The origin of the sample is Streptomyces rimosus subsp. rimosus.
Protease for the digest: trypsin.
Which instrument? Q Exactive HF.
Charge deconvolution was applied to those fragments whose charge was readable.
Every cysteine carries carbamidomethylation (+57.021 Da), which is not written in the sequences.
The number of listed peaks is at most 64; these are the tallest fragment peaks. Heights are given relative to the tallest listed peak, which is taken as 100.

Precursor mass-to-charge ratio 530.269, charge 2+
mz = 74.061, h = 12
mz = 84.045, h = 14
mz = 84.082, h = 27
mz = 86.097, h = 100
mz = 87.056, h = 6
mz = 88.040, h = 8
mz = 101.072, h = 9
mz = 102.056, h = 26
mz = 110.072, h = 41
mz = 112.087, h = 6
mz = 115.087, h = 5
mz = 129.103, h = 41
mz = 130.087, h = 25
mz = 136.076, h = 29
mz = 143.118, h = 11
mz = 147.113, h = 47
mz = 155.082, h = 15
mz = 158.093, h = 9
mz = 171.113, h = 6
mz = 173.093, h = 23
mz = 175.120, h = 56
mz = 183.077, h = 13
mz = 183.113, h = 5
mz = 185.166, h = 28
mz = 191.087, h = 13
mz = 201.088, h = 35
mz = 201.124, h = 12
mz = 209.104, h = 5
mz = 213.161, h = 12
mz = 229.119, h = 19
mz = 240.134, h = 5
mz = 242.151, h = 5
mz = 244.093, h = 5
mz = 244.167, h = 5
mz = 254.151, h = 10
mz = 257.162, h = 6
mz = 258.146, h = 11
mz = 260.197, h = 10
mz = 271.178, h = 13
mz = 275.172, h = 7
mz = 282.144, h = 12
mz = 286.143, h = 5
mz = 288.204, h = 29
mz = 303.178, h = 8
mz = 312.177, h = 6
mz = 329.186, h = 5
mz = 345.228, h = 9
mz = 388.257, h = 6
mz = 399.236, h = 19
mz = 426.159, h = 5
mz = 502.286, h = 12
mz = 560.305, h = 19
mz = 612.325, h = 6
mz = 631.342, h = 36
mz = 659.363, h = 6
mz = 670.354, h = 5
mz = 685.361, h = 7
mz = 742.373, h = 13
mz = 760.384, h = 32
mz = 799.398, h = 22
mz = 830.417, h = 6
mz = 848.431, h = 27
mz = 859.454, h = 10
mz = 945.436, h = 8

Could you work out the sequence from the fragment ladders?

The precursor has m/z 530.269 and charge 2+, which gives a neutral mass of 1058.523 Da.

y ladder from the C-terminus, baseline water + proton = 19.018:
y1 147.113: +128.095 = K
y2 275.172: +128.059 = Q
y3 388.257: +113.085 = L/I
y5 560.305: +172.048 = a gap, perhaps D + G
y6 631.342: +71.037 = A
y7 760.384: +129.042 = E
y8 859.454: +99.070 = V
From the end of the y ladder to the whole peptide (MH+): 200.08 = a gap, perhaps A + E

Sequence with mass gaps: <200.08>VEA<172.048>LQK. Mass does not tell L from I, so L stands for either.

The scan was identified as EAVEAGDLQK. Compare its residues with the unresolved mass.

200.08 = EA (calculated 200.080)
172.048 = GD (calculated 172.048)
Peptide mass: 1058.524 Da (calculated).

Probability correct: 0.99
Labelled peaks: 84.045 = imm. E-H2O, 84.082 = imm. K-NH3, 86.097 = imm. L/I, 88.040 = imm. D, 101.072 = imm. Q, 102.056 = a1, 129.103 = y1-H2O, 130.087 = y1-NH3, 147.113 = y1, 173.093 = a2, 183.077 = b2-H2O, 201.088 = b2, 244.093 = internal AGD, 257.162 = y2-H2O, 258.146 = y2-NH3, 275.172 = y2, 282.144 = b3-H2O, 388.257 = y3, 560.305 = y5, 631.342 = y6, 742.373 = y7-H2O, 760.384 = y7, 859.454 = y8